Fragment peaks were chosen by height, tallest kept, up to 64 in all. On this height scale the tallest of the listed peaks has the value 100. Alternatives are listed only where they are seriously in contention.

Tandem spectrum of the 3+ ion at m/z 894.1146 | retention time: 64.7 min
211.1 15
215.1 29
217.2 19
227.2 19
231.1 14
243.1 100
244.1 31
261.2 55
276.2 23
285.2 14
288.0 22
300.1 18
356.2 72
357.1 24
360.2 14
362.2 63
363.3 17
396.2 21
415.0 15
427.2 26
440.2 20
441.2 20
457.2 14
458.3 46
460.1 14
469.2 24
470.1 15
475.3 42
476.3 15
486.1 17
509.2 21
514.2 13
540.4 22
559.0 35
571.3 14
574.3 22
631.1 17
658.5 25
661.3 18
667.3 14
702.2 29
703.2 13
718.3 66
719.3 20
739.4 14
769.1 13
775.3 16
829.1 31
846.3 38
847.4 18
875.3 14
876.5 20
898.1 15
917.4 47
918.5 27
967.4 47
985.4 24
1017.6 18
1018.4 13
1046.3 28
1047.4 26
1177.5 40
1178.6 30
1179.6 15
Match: IELIASENFVSEAVMEAQGSVLTNK with an M+1 precursor
Chance of being right: 0.40
Next best: IELIASEN[+0.9840]FVSEAVMEAQGSVLTNK (confidence 0.20); IELIASENFVSEAVMEAQ[+0.9840]GSVLTNK (confidence 0.15)
Annotation for the first candidate:
243.1,b2
356.2,b3
718.3,y7
362.2,y3
261.2,y2
917.4,y9
475.3,y4
1177.5,y11
846.3,y8
1178.6,y11 iso1
215.1,a2
702.2,b13^2
918.5,y9 iso1
357.1,b3 iso1
469.2,b4
574.3,y5
540.4,b5
719.3,y7 iso1
661.3,y6
847.4,y8 iso1
1017.6,b9
363.3,y3 iso1
476.3,y4 iso1
457.2,y4-18
667.3,b12^2
1018.4,b9 iso1

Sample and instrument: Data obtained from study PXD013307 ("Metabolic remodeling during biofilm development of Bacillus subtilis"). Taxonomy: Bacillus subtilis subsp. subtilis NCIB 3610 = ATCC 6051 = DSM 10. Time-resolved study of metabolic remodeling during pellicle biofilm development in Bacillus subtilis, combining metabolomics, transcriptomics and proteomics. Biofilm cells were sampled at time points from 8 to 32 hours of growth; these runs are proteomic analyses of late biofilm time points. Experimental condition: strain: NCIB 3610; material: pellicle biofilm cells; time: 28 h. Digestion of the proteins employed trypsin. The fragmentation method was HCD. Fragment m/z values are accurate only to about 0.5.